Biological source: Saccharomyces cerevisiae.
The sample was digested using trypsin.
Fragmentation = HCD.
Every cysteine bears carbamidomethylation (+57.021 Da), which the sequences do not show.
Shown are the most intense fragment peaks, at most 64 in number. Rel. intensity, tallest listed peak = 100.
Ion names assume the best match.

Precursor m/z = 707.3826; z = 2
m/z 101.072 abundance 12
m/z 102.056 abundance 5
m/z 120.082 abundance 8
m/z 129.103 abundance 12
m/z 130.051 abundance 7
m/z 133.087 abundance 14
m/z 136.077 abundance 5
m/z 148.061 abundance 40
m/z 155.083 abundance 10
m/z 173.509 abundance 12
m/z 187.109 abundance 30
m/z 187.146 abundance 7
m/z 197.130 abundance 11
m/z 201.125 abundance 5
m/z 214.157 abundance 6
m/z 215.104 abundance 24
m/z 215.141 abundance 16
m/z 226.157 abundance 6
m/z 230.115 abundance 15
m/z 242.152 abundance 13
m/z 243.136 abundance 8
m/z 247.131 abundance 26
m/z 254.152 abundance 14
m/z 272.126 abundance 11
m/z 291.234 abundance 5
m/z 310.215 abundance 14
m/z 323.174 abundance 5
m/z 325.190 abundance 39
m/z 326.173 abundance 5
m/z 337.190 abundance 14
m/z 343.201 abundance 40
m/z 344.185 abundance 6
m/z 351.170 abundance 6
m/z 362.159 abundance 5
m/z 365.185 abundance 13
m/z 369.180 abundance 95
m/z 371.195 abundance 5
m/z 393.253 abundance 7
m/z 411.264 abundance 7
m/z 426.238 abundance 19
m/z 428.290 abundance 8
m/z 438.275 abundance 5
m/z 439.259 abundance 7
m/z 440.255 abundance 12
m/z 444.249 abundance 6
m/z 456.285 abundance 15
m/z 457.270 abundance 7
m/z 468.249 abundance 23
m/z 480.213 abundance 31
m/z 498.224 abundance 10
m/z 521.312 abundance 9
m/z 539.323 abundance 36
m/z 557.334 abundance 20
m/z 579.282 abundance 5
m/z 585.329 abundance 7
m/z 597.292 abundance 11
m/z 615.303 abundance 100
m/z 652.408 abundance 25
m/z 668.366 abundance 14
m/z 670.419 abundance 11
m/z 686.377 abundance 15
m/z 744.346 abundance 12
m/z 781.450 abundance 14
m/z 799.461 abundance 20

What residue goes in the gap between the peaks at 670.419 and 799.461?
Observed 129.042, residue mass 129.043, matched to glutamate (E).

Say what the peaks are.
immonium Q at 101.072, immonium E at 102.056, y1-H2O at 130.051, y1 at 148.061, int PG at 155.083, int VD-CO at 187.109, a2 at 187.146, b2-H2O at 197.130, int QI-CO at 214.157, int VD at 215.104, b2 at 215.141, int TQ at 230.115, int QI at 242.152, int IE at 243.136, y2 at 247.131, int PGV at 254.152, int GVD at 272.126, b3-H2O at 325.190, b3-NH3 at 326.173, b3 at 343.201, int TIE at 344.185, y3 at 362.159, int PGVD at 369.180, int GVDV at 371.195, a4 at 428.290, b4-H2O at 438.275, b4-NH3 at 439.259, int TQIT at 444.249, b4 at 456.285, int ITIE at 457.270, int PGVDV at 468.249, b5-H2O at 539.323, b5 at 557.334, y6-H2O at 597.292, y6 at 615.303, b6-H2O at 652.408, b6 at 670.419, y7 at 744.346, b7-H2O at 781.450, b7 at 799.461

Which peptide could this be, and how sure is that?
ITQITIEPGVDVE, confident

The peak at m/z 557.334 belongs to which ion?
The peak at m/z 557.334 belongs to b5, i.e. the first 5 residues (ITQIT), charge 1+.

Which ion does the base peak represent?
At m/z 615.303 the ion is y6, which denotes the last 6 residues (PGVDVE), charge 1+.